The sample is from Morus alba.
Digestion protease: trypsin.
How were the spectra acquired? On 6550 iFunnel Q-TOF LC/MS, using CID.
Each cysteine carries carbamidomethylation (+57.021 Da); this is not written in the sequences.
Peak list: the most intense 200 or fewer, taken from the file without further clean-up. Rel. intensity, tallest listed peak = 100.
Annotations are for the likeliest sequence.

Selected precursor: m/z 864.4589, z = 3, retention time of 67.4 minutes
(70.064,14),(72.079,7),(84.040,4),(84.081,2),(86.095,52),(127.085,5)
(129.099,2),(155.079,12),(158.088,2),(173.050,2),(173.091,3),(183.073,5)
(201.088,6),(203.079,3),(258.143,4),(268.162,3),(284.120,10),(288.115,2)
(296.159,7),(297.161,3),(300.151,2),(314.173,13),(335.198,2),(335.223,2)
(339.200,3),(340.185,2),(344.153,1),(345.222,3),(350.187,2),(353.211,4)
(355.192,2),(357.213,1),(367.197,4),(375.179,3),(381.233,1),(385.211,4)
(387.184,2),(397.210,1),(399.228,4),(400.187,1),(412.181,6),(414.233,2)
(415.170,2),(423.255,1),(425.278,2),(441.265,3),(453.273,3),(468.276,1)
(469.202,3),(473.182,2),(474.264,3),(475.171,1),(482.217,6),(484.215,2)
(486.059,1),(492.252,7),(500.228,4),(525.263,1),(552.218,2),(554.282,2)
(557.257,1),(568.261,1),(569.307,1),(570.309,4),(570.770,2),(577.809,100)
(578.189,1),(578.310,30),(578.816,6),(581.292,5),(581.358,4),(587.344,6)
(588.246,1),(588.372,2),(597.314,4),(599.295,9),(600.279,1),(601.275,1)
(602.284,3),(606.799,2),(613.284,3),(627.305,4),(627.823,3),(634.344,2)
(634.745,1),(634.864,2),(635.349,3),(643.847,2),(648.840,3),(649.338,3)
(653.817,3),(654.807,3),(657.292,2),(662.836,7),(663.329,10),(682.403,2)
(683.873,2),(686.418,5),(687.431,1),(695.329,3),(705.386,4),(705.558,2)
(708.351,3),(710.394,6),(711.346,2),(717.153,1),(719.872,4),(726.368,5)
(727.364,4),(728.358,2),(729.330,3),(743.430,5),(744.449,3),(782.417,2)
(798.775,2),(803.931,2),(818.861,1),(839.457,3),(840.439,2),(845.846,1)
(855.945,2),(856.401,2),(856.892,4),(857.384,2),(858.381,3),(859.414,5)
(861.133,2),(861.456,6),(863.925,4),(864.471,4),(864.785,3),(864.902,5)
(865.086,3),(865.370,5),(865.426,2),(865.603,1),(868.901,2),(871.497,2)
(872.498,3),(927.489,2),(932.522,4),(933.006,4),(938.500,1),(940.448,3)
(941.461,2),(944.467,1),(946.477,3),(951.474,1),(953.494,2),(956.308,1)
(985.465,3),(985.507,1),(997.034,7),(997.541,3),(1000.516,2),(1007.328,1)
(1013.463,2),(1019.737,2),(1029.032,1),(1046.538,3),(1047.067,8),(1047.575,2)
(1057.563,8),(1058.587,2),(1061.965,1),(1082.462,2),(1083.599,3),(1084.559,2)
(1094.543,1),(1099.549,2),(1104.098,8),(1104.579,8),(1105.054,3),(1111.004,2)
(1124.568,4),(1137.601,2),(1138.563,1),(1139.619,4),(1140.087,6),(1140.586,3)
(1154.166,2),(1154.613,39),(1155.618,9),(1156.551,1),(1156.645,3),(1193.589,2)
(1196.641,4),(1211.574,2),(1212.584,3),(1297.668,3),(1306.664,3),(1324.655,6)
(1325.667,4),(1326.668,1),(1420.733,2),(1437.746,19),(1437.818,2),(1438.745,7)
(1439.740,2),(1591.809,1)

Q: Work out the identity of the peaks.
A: 70.06: immonium P; 72.08: immonium V; 84.08: immonium K-NH3; 86.10: immonium L/I; 127.09: int PG-CO; 155.08: int PG; 173.09: a2; 183.07: b2-H2O; 201.09: b2; 258.14: int EK; 296.16: b3-H2O; 314.17: b3; 335.20: y6-NH3^2; 340.19: int PEI; 345.22: y3; 357.21: a4; 367.20: b4-H2O; 385.21: b4; 387.18: int EEK; 397.21: int IPGE; 412.18: int PGEQ; 453.27: int PEII; 469.20: int PGEQG; 474.26: y4; 482.22: b5-H2O; 492.25: y9-NH3^2; 500.23: b5; 569.31: y11-NH3^2; 577.81: y11^2; 578.31: y11^2 13C; 578.82: y11^2 13C2; 581.29: b6-H2O; 587.34: y5; 599.30: b6; 634.34: y12^2; 653.82: b12-H2O^2; 662.84: b12^2; 686.42: y6; 728.36: b7; 743.43: y7; 803.93: y15^2; 871.50: y8; 932.52: y17^2; 944.47: b18-H2O^2; 985.47: b9; 997.03: y18^2; 997.54: y18^2 13C; 1057.56: y10; 1104.10: y20^2; 1137.60: y11-NH3; 1139.62: y21^2; 1154.61: y11; 1155.62: y11 13C; 1193.59: b11-H2O; 1211.57: b11; 1212.58: b11 13C; 1306.66: b12-H2O; 1324.66: b12; 1325.67: b12 13C; 1326.67: b12 13C2; 1420.73: b13-NH3; 1437.75: b13; 1438.75: b13 13C; 1439.74: b13 13C2; 1591.81: b15

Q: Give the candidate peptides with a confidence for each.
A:
1. EALADVEEKPEIIPGEQGVIEVAR - very strong, 99%

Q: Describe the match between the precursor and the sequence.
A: m/z calculated: 864.4569. Resulting error: +2.3 ppm.